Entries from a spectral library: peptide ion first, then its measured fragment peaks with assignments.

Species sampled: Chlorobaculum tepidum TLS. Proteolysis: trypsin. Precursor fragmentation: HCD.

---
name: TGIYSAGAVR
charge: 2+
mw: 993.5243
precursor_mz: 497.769
mzs: [181.097, 185.165, 195.077, 201.124, 213.160, 216.097, 227.139, 232.140, 244.165, 249.160, 251.102, 257.161, 259.074, 265.117, 269.124, 272.160, 274.187, 277.155, 287.135, 292.129, 304.130, 310.147, 313.157, 335.192, 385.220, 386.203, 402.246, 473.283, 489.241, 535.309, 542.302, 543.286, 555.288, 560.315, 588.312, 619.285, 665.335, 685.169, 701.393, 702.396, 705.367, 705.657, 706.353, 717.385, 718.346, 719.428, 723.303, 723.378, 782.352, 836.462, 880.418, 893.484]
intensities: [2, 3, 2, 2, 2, 1, 5, 2, 1, 5, 2, 2, 2, 1, 1, 12, 1, 2, 3, 2, 1, 2, 1, 2, 2, 1, 13, 18, 1, 1, 2, 2, 2, 55, 2, 3, 1, 1, 2, 4, 5, 1, 2, 1, 2, 2, 2, 100, 2, 8, 2, 6]
label: [null, null, null, null, null, "int(SAG)", null, null, "a3", "int(IY-28)", "int(YS)", "y2-17", null, null, null, "b3", "y2", "int(IY)", "int(SAGA)", null, null, null, null, null, "y4-17", null, "y4", "y5", null, null, "y6-18", "y6-17", null, "y6", null, null, null, null, null, null, "y7-18", null, "y7-17", null, null, null, null, "y7", null, "y8", null, "y9"]
Confidence: 0.99

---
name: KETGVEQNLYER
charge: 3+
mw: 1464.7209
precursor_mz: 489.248
mzs: [183.149, 200.139, 213.123, 226.082, 228.134, 240.098, 240.134, 243.108, 258.108, 258.145, 265.118, 269.125, 286.151, 287.135, 293.113, 294.145, 304.162, 315.167, 323.170, 337.115, 341.182, 354.141, 355.125, 357.214, 359.193, 369.177, 387.188, 398.204, 402.704, 405.176, 416.214, 418.996, 432.188, 450.199, 457.209, 467.225, 487.288, 497.272, 515.283, 568.242, 580.309, 590.294, 616.330, 626.313, 643.342, 644.326, 661.352, 677.326, 694.352, 705.323, 754.373, 755.360, 772.384, 788.359, 805.385, 822.411, 851.390, 868.411, 869.401, 886.426, 899.389, 916.415, 934.427, 951.450]
intensities: [3, 5, 3, 5, 3, 10, 8, 3, 3, 16, 4, 6, 4, 6, 3, 4, 33, 4, 3, 6, 6, 5, 4, 4, 6, 3, 9, 6, 5, 3, 21, 6, 3, 8, 3, 100, 10, 9, 44, 4, 35, 4, 4, 6, 4, 21, 8, 18, 39, 3, 3, 3, 12, 9, 16, 9, 5, 2, 9, 13, 8, 8, 6, 3]
label: [null, "int(NL-28)", null, null, "int(NL)", "int(EQ-18)", "b2-18", "int(QN)", "int(EQ)", "b2", "int(YE-28)", null, "y2-18", "y2-17", "int(YE)", null, "y2", null, null, null, "b3-18", null, null, null, "b3", null, "int(ETGV)", "b4-18", "y6-18(2+)", null, "b4", null, null, "y3-17", null, "y3", "a5", "b5-18", "b5", null, "y4", null, "a6", "b6-18", null, "b6", null, "y5-17", "y5", null, "b7-18", "b7-17", "b7", null, "y6-17", "y6", null, "b8-18", "b8-17", "b8", null, null, "y7-17", "y7"]
Confidence: 0.99